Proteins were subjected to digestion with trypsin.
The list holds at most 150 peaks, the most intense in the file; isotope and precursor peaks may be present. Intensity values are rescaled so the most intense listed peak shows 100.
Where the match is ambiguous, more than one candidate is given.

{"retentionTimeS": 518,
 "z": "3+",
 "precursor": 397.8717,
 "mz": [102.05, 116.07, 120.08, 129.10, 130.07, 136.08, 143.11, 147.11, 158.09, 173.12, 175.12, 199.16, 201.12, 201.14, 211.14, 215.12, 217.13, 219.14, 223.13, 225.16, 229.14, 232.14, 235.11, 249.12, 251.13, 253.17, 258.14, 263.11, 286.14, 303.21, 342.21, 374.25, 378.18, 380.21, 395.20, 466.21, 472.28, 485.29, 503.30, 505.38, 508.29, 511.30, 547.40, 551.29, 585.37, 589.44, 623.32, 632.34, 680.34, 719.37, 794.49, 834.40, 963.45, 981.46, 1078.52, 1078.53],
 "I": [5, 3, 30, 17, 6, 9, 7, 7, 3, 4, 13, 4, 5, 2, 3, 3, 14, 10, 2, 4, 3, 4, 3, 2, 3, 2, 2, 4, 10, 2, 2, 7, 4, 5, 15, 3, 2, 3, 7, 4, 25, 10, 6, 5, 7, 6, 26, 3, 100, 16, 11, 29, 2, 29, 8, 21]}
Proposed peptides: {"LPFDSEEAKR": 0.99}
Precursor error: +0.1 ppm
Explained intensity: 30%
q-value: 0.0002
Neutral mass: 1190.593 Da
Annotation:
102.05 → Imm-E
120.08 → Imm-F
158.09 → y1-NH3
175.12 → y1
211.14 → b2
303.21 → y2
374.25 → y3
485.29 → y4-H2O
503.30 → y4
632.34 → y5
719.37 → y6
834.40 → y7
963.45 → y8-H2O
981.46 → y8
1078.52 → y9